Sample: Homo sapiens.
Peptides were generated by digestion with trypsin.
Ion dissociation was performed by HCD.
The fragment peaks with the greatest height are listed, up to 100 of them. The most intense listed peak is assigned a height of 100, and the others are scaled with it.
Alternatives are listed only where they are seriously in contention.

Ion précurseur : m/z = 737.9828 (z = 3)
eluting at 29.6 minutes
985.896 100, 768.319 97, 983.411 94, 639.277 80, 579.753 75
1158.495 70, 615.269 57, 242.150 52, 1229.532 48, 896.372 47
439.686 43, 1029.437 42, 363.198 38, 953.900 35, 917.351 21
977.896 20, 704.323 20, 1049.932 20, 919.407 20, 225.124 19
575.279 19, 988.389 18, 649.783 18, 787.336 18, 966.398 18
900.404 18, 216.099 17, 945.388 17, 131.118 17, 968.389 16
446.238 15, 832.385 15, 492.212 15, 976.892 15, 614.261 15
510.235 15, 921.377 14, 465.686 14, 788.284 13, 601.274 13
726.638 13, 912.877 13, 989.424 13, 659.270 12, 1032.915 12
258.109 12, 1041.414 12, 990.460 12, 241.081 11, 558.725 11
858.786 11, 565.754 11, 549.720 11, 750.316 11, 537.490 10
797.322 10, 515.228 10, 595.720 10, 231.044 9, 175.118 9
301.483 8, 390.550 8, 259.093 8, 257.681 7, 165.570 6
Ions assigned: [(175.118, "y1"), (363.198, "y3"), (510.235, "y4"), (639.277, "y5"), (768.319, "y6"), (896.372, "y7"), (983.411, "y8"), (492.212, "y8++"), (921.377, "y15++"), (985.896, "y16++"), (1049.932, "y17++"), (242.150, "b2"), (900.404, "b7"), (1029.437, "b8"), (515.228, "b8++"), (1158.495, "b9"), (579.753, "b9++"), (1229.532, "b10"), (615.269, "b10++"), (787.336, "b13++"), (446.238, "y4-CH4SO"), (575.279, "y5-CH4SO"), (704.323, "y6-CH4SO"), (750.316, "y6-H2O"), (832.385, "y7-CH4SO"), (439.686, "y7-H2O++"), (919.407, "y8-CH4SO"), (966.398, "y8-NH3"), (912.877, "y15-NH3++"), (953.900, "y16-CH4SO++"), (976.892, "y16-H2O++"), (1041.414, "y17-NH3++"), (225.124, "b2-NH3"), (649.783, "b11-H2O++"), (216.099, "int SQ"), (241.081, "int EE-H2O"), (258.109, "int QE"), (259.093, "int EE")]
Interpretation: LQEEREDEEASQEEM[Oxidation]STR
Assignment confidence: near certain
Modified residues: oxidation on M15; Error: +1.5 ppm; Share of listed intensity explained: 79%; Bond coverage: 13 of 17; Protein match: Sestrin-3 (SESN3, P58005); Protein positions: 272-289; Taxon: Homo sapiens; Neutral mass: 2210.927 Da; Residues the ladder does not order: E4-D7, S16-T17